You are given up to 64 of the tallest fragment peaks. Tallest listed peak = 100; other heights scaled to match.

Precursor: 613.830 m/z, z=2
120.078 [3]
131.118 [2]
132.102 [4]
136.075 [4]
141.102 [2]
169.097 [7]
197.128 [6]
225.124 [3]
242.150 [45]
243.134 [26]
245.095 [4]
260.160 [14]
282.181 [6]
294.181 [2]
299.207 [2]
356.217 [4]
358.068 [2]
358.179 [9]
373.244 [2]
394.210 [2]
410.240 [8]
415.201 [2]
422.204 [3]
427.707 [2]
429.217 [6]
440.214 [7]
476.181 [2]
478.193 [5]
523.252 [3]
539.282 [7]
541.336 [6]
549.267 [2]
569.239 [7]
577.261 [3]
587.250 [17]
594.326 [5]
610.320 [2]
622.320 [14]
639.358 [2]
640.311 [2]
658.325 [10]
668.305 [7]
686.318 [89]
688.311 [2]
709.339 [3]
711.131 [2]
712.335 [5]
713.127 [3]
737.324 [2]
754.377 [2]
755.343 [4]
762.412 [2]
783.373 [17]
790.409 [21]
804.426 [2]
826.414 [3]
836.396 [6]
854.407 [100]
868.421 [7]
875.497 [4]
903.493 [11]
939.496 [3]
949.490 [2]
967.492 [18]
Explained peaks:
- y(1), 132.102
- internal PA-CO, 141.102
- internal PA, 169.097
- internal VP, 197.128
- y(2)-H2O, 242.150
- y(2)-NH3, 243.134
- b(2), 245.095
- y(2), 260.160
- internal PAL, 282.181
- b(3)-CH4SO, 294.181
- y(3)-NH3, 356.217
- b(3), 358.179
- y(3), 373.244
- internal PALQ, 410.240
- b(4), 415.201
- internal PIGGD, 440.214
- b(6)-CH4SO, 523.252
- internal PIGGDV, 539.282
- y(5), 541.336
- b(6)-H2O, 569.239
- b(6), 587.250
- b(7)-CH4SO, 622.320
- a(7), 658.325
- b(7)-H2O, 668.305
- b(7), 686.318
- b(8), 783.373
- b(9)-CH4SO, 790.409
- a(9), 826.414
- b(9)-H2O, 836.396
- b(9), 854.407
- b(10)-CH4SO, 903.493
- a(10), 939.496
- b(10)-H2O, 949.490
- b(10), 967.492
Candidates, best first: {"M(+15.99)PIGGDVPALQL": 0.99}
Modified residues: oxidation on M1; Elemental formula: C54H91N13O17S; Cleavages seen: 9 of 11; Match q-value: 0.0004; Protein: Utrophin (UTRN, P46939); Protein positions: 2586-2597; Organism: Homo sapiens; Precursor neutral mass: 1225.645 Da; Order taken from the database: M1-P2, G5-D6

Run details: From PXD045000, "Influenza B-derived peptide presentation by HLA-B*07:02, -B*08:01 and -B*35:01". The biological material was derived from Homo sapiens. Sample conditions: strain: C1R.B*35:01; material: B-lymphoblastoid cells; genotype: transfected with HLA-B*35:01; treatment: uninfected; extract: HLA class I peptides immunopurified with W6/32 antibody; fraction: pool 2. The peptides were not produced by a protease digestion step. MS instrument: Q Exactive.